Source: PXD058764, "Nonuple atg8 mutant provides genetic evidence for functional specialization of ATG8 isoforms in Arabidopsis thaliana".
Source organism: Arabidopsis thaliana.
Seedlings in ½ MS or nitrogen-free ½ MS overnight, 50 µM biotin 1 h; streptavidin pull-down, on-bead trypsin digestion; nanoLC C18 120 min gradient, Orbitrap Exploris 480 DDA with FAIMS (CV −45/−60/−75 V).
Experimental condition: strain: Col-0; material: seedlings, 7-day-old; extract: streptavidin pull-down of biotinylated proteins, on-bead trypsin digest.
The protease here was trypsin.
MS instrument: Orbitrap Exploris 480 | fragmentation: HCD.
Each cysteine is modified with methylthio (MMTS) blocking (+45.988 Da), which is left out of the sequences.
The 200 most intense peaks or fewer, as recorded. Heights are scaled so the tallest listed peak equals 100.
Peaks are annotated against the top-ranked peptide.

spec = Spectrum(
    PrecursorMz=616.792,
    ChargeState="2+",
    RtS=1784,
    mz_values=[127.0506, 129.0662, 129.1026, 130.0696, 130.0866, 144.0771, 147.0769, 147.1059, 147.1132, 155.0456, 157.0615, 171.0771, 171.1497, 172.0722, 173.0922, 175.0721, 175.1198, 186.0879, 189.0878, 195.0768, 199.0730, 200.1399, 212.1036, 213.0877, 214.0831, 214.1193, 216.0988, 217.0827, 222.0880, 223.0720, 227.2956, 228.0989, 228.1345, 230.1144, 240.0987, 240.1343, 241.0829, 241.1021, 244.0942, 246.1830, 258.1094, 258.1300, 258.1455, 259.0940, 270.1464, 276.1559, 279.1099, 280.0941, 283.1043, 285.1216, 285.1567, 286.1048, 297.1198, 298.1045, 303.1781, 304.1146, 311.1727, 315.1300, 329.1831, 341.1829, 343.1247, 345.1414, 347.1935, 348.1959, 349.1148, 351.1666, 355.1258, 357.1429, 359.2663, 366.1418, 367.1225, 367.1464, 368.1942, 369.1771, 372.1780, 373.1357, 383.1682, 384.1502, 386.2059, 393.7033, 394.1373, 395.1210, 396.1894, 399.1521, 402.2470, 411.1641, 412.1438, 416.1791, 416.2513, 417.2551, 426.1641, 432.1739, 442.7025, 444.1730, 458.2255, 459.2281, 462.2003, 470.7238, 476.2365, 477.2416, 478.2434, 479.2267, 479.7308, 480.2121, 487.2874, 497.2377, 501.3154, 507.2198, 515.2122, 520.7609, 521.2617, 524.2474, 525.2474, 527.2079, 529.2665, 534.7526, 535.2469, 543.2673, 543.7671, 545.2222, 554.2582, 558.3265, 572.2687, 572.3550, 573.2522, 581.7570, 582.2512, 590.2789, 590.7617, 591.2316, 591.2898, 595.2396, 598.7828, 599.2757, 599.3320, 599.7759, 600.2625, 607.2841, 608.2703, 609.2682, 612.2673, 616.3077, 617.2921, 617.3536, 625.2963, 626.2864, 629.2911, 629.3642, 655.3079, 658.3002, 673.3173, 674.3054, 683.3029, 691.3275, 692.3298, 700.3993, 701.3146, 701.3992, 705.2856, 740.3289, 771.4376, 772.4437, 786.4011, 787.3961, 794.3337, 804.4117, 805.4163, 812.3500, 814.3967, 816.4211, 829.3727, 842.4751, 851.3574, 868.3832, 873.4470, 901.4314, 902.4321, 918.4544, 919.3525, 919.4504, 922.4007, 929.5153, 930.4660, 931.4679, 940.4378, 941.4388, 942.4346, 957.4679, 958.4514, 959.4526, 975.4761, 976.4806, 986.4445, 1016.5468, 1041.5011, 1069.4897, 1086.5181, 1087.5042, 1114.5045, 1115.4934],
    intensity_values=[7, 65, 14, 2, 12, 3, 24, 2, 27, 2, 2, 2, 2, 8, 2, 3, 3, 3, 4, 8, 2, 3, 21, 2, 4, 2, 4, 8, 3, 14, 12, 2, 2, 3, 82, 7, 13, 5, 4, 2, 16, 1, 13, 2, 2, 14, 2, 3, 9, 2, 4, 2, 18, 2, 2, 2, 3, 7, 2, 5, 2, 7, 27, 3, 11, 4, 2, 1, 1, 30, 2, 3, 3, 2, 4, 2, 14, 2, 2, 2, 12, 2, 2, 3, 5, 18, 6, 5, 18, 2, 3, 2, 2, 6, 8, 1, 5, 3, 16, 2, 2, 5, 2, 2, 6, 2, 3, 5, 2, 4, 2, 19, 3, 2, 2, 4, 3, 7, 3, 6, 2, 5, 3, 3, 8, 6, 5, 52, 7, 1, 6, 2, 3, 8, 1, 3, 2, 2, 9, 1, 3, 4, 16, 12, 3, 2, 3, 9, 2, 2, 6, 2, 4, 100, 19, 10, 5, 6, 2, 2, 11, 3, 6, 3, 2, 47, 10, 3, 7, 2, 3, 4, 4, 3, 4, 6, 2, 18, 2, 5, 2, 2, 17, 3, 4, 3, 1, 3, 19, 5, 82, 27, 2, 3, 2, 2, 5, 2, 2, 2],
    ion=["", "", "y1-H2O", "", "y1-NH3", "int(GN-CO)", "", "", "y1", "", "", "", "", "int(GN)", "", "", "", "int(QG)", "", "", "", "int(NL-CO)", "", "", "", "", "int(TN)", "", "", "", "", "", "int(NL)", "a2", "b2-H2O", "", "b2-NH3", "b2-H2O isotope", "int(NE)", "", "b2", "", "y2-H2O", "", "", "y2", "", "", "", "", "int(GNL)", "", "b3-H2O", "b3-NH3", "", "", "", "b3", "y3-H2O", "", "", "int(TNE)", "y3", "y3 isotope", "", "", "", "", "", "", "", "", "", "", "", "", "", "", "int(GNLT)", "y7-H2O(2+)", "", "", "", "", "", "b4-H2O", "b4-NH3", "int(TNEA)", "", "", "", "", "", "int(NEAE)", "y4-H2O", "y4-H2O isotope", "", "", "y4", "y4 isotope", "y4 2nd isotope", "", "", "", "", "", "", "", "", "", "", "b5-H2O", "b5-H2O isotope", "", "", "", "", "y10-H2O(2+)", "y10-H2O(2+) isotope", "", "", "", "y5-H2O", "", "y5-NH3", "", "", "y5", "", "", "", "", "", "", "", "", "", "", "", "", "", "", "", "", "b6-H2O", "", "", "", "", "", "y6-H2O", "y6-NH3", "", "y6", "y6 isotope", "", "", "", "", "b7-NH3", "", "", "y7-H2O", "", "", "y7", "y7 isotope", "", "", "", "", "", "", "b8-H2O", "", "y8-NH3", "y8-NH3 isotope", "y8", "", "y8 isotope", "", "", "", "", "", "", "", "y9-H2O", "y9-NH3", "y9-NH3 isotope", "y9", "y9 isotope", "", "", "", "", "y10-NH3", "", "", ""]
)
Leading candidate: EQGNLTNEAEK, probability 99%
Theoretical neutral mass: 1231.5681 Da | Matched intensity: 55%